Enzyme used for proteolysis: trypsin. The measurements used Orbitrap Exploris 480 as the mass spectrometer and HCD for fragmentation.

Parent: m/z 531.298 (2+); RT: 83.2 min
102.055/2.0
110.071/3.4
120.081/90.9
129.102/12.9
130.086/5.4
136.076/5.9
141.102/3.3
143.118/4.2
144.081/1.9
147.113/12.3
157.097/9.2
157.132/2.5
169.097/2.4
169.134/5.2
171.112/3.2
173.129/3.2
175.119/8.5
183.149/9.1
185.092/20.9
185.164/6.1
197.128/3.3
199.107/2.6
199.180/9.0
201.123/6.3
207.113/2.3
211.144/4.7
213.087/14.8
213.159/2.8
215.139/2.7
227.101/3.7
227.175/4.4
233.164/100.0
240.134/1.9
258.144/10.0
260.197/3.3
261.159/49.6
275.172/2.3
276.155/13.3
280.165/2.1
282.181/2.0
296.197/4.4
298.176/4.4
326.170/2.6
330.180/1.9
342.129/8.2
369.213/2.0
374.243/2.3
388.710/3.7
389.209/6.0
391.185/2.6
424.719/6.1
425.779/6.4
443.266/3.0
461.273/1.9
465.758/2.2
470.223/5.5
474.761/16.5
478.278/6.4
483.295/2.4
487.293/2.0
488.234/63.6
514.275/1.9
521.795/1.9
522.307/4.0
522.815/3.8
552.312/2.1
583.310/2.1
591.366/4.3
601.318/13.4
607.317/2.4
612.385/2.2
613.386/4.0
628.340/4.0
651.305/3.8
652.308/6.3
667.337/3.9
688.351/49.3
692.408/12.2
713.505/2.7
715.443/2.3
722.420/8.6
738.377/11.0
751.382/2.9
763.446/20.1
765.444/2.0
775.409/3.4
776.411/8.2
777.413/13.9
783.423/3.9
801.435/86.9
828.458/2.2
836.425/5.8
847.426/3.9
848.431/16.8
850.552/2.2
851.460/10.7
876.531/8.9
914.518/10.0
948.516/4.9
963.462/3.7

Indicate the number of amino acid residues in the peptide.
A total of 9 residues.

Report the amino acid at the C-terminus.
Lysine (K)

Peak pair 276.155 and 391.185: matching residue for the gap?
Gap of 115.030 observed, consistent with residue mass 115.027 for aspartate (D).

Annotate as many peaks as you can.
147.113 → y1
276.155 → y2
391.185 → y3
488.234 → y4
601.318 → y5
688.351 → y6
801.435 → y7
914.518 → y8
261.159 → b2
374.243 → b3
461.273 → b4
129.102 → y1-H2O
130.086 → y1-NH3
258.144 → y2-H2O
470.223 → y4-H2O
583.310 → y5-H2O
783.423 → y7-H2O
443.266 → b4-H2O
233.164 → a2
173.129 → internal LS-CO
183.149 → internal LP-CO
185.092 → internal PD-CO
199.180 → internal LL-CO
201.123 → internal LS
211.144 → internal LP
213.087 → internal PD
227.175 → internal LL
280.165 → internal SLP-H2O
298.176 → internal SLP
326.170 → internal LPD
342.129 → internal PDE
102.055 → E immonium
120.081 → F immonium

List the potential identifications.
FLLSLPDEK
Posterior probability: 99%
Not ruled out: none found

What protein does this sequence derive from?
Acyltransferase (DWX27_06890, A0AAQ0LUN8, Bacteroides intestinalis), residues 162 to 170.

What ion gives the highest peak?
m/z 233.164 is assigned as a2, that is, the first 2 residues (FL), charge 1+, minus CO.

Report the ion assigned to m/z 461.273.
That's b4 at m/z 461.273, in other words the first 4 residues (FLLS), charge 1+.

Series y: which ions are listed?
y1, y2, y3, y4, y5, y6, y7 and y8.